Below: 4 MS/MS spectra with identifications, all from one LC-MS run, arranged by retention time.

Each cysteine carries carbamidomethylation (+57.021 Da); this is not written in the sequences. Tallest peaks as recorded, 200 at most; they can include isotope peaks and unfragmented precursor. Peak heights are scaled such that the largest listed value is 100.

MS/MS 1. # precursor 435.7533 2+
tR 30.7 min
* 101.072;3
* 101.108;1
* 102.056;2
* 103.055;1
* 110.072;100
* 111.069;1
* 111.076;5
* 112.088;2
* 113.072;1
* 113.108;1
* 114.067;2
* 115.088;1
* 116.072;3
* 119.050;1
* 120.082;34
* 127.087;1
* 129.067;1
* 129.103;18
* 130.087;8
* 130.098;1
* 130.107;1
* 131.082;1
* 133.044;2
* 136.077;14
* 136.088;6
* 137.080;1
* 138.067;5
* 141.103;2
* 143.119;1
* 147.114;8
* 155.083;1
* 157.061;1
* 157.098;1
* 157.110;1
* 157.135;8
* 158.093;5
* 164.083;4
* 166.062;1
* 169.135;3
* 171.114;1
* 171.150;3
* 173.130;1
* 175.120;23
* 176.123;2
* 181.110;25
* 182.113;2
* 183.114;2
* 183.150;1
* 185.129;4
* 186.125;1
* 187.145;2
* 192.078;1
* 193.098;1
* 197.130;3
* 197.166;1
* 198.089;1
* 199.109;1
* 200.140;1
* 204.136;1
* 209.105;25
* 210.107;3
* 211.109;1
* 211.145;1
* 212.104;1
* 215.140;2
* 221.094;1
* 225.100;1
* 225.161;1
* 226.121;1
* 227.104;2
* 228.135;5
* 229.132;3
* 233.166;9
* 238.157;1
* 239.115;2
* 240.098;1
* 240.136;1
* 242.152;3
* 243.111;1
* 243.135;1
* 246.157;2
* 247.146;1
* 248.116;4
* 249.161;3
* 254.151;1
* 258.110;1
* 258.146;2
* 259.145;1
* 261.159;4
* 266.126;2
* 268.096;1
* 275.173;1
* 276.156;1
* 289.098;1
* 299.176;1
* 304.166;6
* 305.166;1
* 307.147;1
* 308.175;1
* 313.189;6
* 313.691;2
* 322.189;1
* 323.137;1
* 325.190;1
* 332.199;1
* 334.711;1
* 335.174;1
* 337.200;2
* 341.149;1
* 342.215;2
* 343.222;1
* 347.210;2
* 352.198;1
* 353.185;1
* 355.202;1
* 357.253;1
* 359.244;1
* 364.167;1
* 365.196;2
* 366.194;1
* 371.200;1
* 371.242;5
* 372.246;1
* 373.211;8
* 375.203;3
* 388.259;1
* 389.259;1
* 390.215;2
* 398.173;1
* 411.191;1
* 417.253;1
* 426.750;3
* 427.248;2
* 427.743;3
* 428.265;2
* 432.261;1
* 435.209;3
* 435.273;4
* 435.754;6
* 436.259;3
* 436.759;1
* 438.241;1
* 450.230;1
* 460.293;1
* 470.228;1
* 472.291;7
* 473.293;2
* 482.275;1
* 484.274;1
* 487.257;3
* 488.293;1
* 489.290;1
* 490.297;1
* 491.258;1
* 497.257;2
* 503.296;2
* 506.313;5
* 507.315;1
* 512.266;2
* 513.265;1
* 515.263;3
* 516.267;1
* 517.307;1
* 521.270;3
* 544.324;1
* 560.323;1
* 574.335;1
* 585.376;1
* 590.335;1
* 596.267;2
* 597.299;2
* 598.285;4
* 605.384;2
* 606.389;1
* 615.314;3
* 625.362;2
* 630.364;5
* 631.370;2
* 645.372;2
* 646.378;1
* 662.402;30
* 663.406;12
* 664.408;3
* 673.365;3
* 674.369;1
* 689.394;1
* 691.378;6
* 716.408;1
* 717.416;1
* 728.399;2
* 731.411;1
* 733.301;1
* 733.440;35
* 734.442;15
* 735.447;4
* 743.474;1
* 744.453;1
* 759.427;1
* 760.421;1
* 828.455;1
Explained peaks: y1 (175.120); y2 (246.157); y3 (359.244); y4 (506.313); y5 (605.384); y6 (662.402); y7 (733.440); b2 (209.105); b3 (266.126); b4 (365.196); b5 (512.266); y1-H2O (157.110); y1-NH3 (158.093); y2-NH3 (229.132); y3-NH3 (342.215); y4-NH3 (489.290); y6-NH3 (645.372); y7-NH3 (716.408); b3-H2O (248.116); a2 (181.110); a4 (337.200); a5 (484.274); parent-H2O++ (426.750); parent++ (435.754); internal-AG-CO (101.072); internal-AG (129.067); internal-GV-CO (129.103); internal-GV (157.098); internal-IA-CO (157.135); internal-IA (185.129); internal-AGV (228.135); internal-VF (247.146); internal-GVF (304.166); internal-FIA (332.199); internal-AGVF (375.203); internal-GVFI (417.253); immonium H (110.072); immonium R-NH3 (112.088); immonium F (120.082); immonium H iso1 (111.076); internal-GV-CO iso1 (130.107); y1 iso1 (176.123); a2 iso1 (182.113); b2 iso1 (210.107); b2 iso2 (211.109); internal-GVF iso1 (305.166); y3-NH3 iso1 (343.222); parent-H2O++ iso1 (427.248); parent++ iso1 (436.259); parent++ iso2 (436.759); y4-NH3 iso1 (490.297); y4 iso1 (507.315); b5 iso1 (513.265); y5 iso1 (606.389); y6-NH3 iso1 (646.378); y6 iso1 (663.406); y6 iso2 (664.408); y7-NH3 iso1 (717.416); y7 iso1 (734.442); y7 iso2 (735.447)
Sequence: HAGVFIAR (0.99)

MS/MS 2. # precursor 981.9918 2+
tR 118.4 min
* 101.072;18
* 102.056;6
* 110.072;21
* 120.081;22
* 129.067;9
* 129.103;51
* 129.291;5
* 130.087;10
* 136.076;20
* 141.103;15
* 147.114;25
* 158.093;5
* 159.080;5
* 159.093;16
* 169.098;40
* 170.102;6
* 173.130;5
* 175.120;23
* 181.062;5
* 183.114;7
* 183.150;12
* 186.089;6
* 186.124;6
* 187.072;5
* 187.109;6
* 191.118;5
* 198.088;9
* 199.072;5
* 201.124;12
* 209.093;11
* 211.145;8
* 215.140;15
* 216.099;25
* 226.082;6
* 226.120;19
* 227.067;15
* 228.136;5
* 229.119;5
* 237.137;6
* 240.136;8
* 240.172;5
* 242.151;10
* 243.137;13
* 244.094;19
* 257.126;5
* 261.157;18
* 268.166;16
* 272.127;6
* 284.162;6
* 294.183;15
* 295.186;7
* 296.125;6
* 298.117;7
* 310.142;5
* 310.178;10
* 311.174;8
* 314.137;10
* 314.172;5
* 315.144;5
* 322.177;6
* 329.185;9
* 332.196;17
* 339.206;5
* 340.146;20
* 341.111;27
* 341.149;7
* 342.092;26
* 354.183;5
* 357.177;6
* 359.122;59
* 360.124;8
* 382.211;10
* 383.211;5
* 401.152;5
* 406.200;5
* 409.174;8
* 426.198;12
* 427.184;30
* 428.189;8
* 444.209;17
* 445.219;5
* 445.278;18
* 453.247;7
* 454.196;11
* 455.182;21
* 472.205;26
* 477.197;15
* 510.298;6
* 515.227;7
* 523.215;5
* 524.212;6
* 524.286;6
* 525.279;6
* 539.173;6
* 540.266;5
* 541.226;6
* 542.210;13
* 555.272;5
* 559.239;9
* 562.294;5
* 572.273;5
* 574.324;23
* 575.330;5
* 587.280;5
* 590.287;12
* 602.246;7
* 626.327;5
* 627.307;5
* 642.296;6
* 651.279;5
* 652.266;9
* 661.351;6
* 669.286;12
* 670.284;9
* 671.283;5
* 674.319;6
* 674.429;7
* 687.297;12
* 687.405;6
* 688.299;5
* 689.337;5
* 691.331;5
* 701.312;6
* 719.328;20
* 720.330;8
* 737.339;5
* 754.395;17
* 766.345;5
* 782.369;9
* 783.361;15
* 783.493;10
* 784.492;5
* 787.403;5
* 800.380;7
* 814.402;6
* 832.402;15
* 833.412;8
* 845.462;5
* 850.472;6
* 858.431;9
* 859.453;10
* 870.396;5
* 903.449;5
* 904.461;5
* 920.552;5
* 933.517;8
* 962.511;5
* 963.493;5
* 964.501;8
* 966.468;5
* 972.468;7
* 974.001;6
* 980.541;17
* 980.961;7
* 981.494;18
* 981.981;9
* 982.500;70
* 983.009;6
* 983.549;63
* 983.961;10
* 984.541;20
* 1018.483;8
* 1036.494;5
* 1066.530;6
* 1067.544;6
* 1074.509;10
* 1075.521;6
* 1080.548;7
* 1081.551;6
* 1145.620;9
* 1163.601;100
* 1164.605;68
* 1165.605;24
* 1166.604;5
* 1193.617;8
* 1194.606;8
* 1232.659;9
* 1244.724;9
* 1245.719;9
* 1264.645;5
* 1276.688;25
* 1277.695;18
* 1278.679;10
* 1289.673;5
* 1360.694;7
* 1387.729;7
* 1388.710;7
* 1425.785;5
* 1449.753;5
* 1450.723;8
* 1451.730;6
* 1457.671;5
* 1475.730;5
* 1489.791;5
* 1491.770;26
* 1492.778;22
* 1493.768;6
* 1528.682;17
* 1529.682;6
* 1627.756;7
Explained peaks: y1 (147.114); y2 (261.157); y3 (332.196); y4 (445.278); y5 (574.324); y6 (687.405); y7 (850.472); y10 (1163.601); y11 (1276.688); y13 (1491.770); b2 (244.094); b3 (359.122); b4 (472.205); b5 (559.239); b6 (687.297); b7 (800.380); y1-H2O (129.103); y1-NH3 (130.087); y12-NH3 (1387.729); b2-H2O (226.082); b2-NH3 (227.067); b3-H2O (341.111); b3-NH3 (342.092); b4-H2O (454.196); b4-NH3 (455.182); b5-H2O (541.226); b5-NH3 (542.210); b6-H2O (669.286); b7-H2O (782.369); b7-NH3 (783.361); b9-H2O (966.468); a1 (101.072); a2 (216.099); a4 (444.209); internal-AN-CO (158.093); internal-IS-CO (173.130); internal-IS-H2O (183.114); internal-LP-CO (183.150); internal-AN (186.089); internal-IS (201.124); internal-LP (211.145); internal-IE-CO (215.140); internal-DI (229.119); internal-QL (242.151); internal-IE (243.137); internal-PSE-H2O (296.125); internal-ISQ-H2O (311.174); internal-PSE (314.137); internal-ELA (314.172); internal-ISQ (329.185); internal-QLP (339.206); internal-EYI (406.200); internal-PSEY (477.197); internal-PSEYI (590.287); internal-PSEYIE (719.328); immonium E (102.056); immonium Y (136.076); b3 iso1 (360.124); y5 iso1 (575.330); b6-H2O iso1 (670.284); b6-H2O iso2 (671.283); b6 iso1 (688.299); internal-PSEYIE iso1 (720.330); y10 iso1 (1164.605); y10 iso2 (1165.605); y10 iso3 (1166.604); y11 iso1 (1277.695); y13 iso1 (1492.778)
Sequence: QDDISQLPSEYIELANK (0.99)

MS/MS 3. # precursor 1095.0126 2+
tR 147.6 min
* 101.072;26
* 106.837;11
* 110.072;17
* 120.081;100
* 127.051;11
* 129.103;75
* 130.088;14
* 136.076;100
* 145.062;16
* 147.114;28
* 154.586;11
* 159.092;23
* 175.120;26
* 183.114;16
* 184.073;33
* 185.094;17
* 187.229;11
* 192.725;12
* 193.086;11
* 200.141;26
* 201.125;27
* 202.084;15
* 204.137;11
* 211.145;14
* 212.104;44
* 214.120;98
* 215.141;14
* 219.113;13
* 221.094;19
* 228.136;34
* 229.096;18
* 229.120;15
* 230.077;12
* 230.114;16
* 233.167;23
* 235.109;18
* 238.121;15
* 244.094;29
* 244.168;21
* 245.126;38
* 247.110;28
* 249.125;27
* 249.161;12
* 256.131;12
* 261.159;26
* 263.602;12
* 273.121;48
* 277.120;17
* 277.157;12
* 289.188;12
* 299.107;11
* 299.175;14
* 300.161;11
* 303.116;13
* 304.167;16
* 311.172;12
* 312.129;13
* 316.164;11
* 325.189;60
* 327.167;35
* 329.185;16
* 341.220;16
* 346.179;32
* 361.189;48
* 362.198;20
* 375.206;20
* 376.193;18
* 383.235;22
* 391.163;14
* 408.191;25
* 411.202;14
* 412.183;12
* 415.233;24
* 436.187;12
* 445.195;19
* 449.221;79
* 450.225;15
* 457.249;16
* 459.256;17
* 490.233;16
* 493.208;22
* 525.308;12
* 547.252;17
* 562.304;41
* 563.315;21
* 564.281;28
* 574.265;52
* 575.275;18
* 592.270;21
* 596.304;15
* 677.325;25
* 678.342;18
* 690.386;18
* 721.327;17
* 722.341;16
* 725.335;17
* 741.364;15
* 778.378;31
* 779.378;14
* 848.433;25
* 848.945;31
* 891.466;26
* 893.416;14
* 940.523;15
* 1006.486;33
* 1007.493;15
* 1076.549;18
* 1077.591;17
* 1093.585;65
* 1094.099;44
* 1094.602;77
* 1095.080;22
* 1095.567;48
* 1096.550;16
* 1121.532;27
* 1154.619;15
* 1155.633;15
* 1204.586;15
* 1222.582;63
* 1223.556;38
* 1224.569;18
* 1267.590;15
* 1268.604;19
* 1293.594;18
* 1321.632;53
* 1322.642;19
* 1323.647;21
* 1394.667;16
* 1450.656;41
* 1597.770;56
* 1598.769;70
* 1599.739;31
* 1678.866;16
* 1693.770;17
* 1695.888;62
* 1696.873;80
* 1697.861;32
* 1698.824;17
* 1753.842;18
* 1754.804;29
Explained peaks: y1 (147.114); y3 (289.188); y4 (449.221); y5 (562.304); y6 (677.325); y7 (778.378); y8 (891.466); y9 (1006.486); y10 (1121.532); y11 (1222.582); y12 (1321.632); y13 (1450.656); y14 (1597.770); y16 (1753.842); b2 (145.062); b3 (202.084); b4 (273.121); b5 (436.187); b6 (493.208); b7 (592.270); y1-H2O (129.103); y1-NH3 (130.088); y2-H2O (200.141); y2-NH3 (201.125); b2-H2O (127.051); b3-H2O (184.073); b7-H2O (574.265); b8-H2O (721.327); a4 (245.126); a5 (408.191); a7 (564.281); internal-CAA (303.116); internal-GVF (304.167); internal-EVTD (445.195); immonium F (120.081); immonium Y (136.076); y4 iso1 (450.225); y7 iso1 (779.378); y9 iso1 (1007.493); y12 iso1 (1322.642); y12 iso2 (1323.647); y14 iso1 (1598.769)
Sequence: GSGAYGVFEVTDDITDICAAK (0.99)

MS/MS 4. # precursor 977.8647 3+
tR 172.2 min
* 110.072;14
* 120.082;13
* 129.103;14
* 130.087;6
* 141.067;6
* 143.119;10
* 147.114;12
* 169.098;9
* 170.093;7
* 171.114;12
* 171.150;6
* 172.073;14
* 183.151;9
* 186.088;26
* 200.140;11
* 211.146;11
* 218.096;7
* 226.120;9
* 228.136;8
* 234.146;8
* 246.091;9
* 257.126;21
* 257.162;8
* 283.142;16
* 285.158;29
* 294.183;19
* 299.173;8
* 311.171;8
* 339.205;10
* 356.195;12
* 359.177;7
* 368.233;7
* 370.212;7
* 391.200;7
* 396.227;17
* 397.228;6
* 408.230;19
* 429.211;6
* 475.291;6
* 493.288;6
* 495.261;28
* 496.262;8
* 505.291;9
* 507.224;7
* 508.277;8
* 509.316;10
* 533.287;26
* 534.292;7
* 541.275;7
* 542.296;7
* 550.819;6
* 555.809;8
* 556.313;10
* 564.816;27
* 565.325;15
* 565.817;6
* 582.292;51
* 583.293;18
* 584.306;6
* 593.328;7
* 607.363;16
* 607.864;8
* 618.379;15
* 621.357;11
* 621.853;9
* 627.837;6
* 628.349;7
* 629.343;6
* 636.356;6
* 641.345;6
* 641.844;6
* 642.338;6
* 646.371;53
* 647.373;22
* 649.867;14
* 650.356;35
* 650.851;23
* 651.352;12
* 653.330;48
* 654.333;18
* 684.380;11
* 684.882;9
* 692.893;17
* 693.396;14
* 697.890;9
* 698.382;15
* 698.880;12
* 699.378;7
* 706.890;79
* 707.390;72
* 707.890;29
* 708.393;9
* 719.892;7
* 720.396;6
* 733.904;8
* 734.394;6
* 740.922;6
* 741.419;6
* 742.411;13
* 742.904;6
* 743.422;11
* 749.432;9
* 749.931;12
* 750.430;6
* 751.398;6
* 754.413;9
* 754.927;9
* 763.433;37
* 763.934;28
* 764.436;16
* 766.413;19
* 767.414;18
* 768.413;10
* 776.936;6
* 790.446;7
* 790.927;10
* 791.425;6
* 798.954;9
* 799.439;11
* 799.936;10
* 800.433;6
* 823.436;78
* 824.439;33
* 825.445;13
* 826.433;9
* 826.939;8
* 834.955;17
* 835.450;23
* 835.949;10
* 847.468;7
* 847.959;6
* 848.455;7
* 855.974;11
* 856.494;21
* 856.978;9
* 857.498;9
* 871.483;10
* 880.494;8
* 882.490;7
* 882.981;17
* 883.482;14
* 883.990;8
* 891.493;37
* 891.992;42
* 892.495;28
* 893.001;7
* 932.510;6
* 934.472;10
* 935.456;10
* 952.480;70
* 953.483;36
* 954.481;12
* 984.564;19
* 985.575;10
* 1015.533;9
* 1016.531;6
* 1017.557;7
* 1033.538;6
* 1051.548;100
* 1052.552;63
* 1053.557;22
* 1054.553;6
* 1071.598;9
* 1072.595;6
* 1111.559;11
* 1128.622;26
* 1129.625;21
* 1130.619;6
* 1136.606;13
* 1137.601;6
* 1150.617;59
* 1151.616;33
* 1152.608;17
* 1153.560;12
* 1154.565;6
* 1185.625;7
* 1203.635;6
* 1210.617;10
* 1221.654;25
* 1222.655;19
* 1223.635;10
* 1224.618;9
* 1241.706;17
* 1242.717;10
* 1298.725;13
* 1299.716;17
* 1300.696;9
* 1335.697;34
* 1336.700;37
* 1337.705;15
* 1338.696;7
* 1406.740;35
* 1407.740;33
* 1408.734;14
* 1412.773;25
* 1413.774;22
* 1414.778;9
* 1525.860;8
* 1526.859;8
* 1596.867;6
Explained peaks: y1 (147.114); y2 (294.183); y3 (408.230); y4 (495.261); y5 (582.292); y6 (653.330); y7 (766.413); y8 (823.436); y9 (952.480); y10 (1051.548); y11 (1150.617); y12 (1221.654); y13 (1335.697); y14 (1406.740); b2 (211.146); b4 (396.227); b5 (509.316); b6 (646.371); b9 (984.564); b10 (1071.598); b11 (1128.622); b11++ (564.816); b12 (1241.706); b12++ (621.357); b13 (1298.725); b13++ (649.867); b14 (1412.773); b14++ (706.890); b15 (1525.860); b15++ (763.433); b16++ (798.954); b17++ (855.974); b18++ (891.493); y1-H2O (129.103); y1-NH3 (130.087); y3-NH3 (391.200); y9-H2O (934.472); y9-NH3 (935.456); y10-H2O (1033.538); y12-H2O (1203.635); b6-NH3 (629.343); b11-H2O++ (555.809); b14-H2O++ (697.890); b14-NH3++ (698.382); b15-NH3++ (754.927); b16-NH3++ (790.446); b17-NH3++ (847.468); b18-H2O++ (882.490); b18-NH3++ (882.981); b19-NH3++ (932.510); a2 (183.151); a4 (368.233); a6 (618.379); internal-GI-CO (143.119); internal-PA (169.098); internal-GI (171.114); internal-GN (172.073); internal-AN (186.088); internal-NL-CO (200.140); internal-NL (228.136); internal-ANA (257.126); internal-PAN (283.142); internal-IGN (285.158); internal-ANL (299.173); internal-PLQ (339.205); internal-GNIA (356.195); internal-IANA (370.212); internal-PANLH (533.287); immonium H (110.072); immonium F (120.082); b4 iso1 (397.228); y4 iso1 (496.262); internal-PANLH iso1 (534.292); b11-H2O++ iso1 (556.313); y5 iso1 (583.293); b12++ iso1 (621.853); b6 iso1 (647.373); y6 iso1 (654.333); b14-NH3++ iso1 (698.880); b14-NH3++ iso2 (699.378); b14++ iso1 (707.390); b14++ iso2 (707.890); b14++ iso3 (708.393); b15++ iso1 (763.934); b15++ iso2 (764.436); y7 iso1 (767.414); y7 iso2 (768.413); y8 iso1 (824.439); y8 iso2 (825.445); b18-NH3++ iso1 (883.482); b18-NH3++ iso2 (883.990); b18++ iso1 (891.992); b18++ iso2 (892.495); b18++ iso3 (893.001); y9 iso1 (953.483); y9 iso2 (954.481); b9 iso1 (985.575); y10 iso1 (1052.552); y10 iso2 (1053.557); y10 iso3 (1054.553); b10 iso1 (1072.595); b11 iso1 (1129.625); b11 iso2 (1130.619); y11 iso1 (1151.616); y12 iso1 (1222.655); b12 iso1 (1242.717); y13 iso1 (1336.700); y13 iso2 (1337.705); y14 iso1 (1407.740); y14 iso2 (1408.734); b14 iso1 (1413.774); b14 iso2 (1414.778); b15 iso1 (1526.859)
Sequence: LPANLHPLQSGIGNIANAVVEGLASSNFK (0.99)

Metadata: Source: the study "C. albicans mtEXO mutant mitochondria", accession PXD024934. Taxonomy: Candida albicans. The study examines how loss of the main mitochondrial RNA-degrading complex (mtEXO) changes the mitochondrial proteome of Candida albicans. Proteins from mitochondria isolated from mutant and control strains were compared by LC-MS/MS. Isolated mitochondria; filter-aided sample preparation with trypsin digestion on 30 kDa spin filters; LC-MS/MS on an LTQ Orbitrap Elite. Conditions of this sample: material: isolated mitochondria; extract: FASP trypsin digest. The peptides come from proteins digested with trypsin. The fragmentation method was HCD, and the measurements were made on LTQ Orbitrap Elite.